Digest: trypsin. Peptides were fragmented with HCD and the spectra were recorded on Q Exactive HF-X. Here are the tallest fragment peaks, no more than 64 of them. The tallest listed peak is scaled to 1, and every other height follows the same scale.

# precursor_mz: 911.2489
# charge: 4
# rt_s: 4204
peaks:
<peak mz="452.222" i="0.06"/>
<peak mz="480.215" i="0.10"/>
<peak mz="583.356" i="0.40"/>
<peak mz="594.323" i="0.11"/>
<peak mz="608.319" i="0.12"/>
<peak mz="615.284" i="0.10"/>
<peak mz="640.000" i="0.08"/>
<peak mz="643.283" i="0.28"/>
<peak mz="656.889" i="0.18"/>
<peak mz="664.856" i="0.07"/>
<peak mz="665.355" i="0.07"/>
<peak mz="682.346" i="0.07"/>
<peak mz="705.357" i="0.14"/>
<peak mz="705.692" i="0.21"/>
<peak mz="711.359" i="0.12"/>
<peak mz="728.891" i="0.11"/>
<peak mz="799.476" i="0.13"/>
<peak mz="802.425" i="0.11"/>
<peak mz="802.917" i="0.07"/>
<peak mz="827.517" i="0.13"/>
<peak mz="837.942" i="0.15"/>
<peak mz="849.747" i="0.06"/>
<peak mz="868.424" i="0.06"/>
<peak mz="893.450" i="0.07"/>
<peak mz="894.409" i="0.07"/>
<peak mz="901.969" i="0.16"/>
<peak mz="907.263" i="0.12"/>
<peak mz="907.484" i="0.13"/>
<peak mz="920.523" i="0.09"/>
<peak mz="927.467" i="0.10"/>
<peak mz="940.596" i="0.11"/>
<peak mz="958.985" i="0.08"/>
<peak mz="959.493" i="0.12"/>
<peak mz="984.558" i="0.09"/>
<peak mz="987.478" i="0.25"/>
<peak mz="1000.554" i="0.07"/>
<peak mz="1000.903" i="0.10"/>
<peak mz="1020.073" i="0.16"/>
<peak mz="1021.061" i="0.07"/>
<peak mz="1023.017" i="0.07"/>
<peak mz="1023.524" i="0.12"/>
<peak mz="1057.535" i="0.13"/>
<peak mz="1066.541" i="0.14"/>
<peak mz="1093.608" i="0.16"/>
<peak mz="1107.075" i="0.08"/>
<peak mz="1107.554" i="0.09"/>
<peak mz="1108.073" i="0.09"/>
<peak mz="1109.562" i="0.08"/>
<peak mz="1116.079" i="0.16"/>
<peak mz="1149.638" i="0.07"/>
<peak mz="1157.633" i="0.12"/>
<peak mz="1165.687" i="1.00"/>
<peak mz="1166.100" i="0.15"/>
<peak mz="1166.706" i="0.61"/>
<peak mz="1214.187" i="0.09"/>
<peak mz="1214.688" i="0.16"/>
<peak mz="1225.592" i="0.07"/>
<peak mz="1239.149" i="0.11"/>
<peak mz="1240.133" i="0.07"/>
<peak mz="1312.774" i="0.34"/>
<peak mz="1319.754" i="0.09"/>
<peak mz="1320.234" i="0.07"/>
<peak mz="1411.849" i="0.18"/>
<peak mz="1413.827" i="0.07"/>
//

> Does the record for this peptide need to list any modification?
None.

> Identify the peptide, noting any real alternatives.
IDNHYPKHPILQFAQNQSVVFPQITVRNPLK
Match confidence: high

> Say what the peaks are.
452.222 a4
480.215 b4
583.356 y10(2+)
608.319 b10(2+)
643.283 b5
656.889 y11(2+)
664.856 b11(2+)
665.355 b11(2+)+i
682.346 b17(3+)
711.359 b18(3+)
728.891 b12(2+)
799.476 y14(2+)
802.425 b13(2+)
827.517 y7
837.942 b14(2+)
868.424 b7
893.450 b15-NH3(2+)
901.969 b15(2+)
920.523 y16(2+)
940.596 y8
958.985 b16(2+)
959.493 b16(2+)+i
984.558 y17(2+)
987.478 b8-H2O
1000.554 y26(3+)
1020.073 y18(2+)
1023.017 b17(2+)
1023.524 b17(2+)+i
1057.535 b18-H2O(2+)
1066.541 b18(2+)
1093.608 y19(2+)
1107.075 b19-H2O(2+)
1107.554 b19-NH3(2+)
1116.079 b19(2+)
1157.633 y20(2+)
1165.687 y10
1214.187 y21(2+)
1214.688 y21(2+)+i
1239.149 b21(2+)
1312.774 y11
1411.849 y12

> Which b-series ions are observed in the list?
b4, b5, b7, b10, b11, b12, b13, b14, b15, b16, b17, b18, b19 and b21.

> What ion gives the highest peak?
Peak at m/z 1165.687, assigned y10: the last 10 residues (PQITVRNPLK), charge 1+.

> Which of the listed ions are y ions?
y7, y8, y10, y11, y12, y14, y16, y17, y18, y19, y20, y21 and y26.

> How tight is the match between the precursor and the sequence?
Error in ppm: +0.9 (calculated m/z 911.2480).